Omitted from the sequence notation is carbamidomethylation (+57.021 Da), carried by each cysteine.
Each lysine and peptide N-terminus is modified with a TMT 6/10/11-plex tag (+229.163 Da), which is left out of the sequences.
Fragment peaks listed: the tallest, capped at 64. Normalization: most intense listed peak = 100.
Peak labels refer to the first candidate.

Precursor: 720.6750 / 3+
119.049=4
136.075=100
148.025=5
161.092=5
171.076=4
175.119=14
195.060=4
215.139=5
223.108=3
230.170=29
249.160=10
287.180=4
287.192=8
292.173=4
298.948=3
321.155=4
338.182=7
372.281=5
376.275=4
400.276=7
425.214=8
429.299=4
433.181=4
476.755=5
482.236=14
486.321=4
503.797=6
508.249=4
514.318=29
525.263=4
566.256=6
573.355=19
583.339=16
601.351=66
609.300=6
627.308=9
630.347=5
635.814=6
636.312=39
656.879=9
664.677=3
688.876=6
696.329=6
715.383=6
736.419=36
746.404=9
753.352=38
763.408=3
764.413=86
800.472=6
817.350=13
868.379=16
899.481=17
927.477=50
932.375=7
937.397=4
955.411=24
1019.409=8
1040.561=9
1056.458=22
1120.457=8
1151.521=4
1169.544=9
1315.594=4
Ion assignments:
imm. Y: 136.075
b5: 764.413
b4: 601.351
b6: 927.477
y7-CH4SO: 753.352
a5: 736.419
b3: 514.318
intact tag: 230.170
y9-CH4SO: 955.411
y10-CH4SO: 1056.458
a4: 573.355
a6: 899.481
y8-CH4SO: 868.379
b4-H2O: 583.339
y1: 175.119
y7: 817.350
b5-H2O: 746.404
b7: 1040.561
y11-CH4SO: 1169.544
y3: 425.214
y10: 1120.457
b1: 287.192
y9: 1019.409
b2: 400.276
y2: 338.182
y8: 932.375
y6-CH4SO: 696.329
y5-CH4SO: 609.300
LT internal: 215.139
a2: 372.281
y4-CH4SO: 508.249
a3: 486.321
y2-NH3: 321.155
Peptide: GINSYYLTSDGSTM(+15.99)SYR
Estimated confidence: 0.99
Theoretical neutral mass: 2159.0044 Da
Bond coverage: 13 of 16
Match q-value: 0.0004
Neutral mass: 2159.003 Da

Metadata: Cleavage enzyme: trypsin. The mass spectrometer used for acquisition was Orbitrap Fusion Lumos.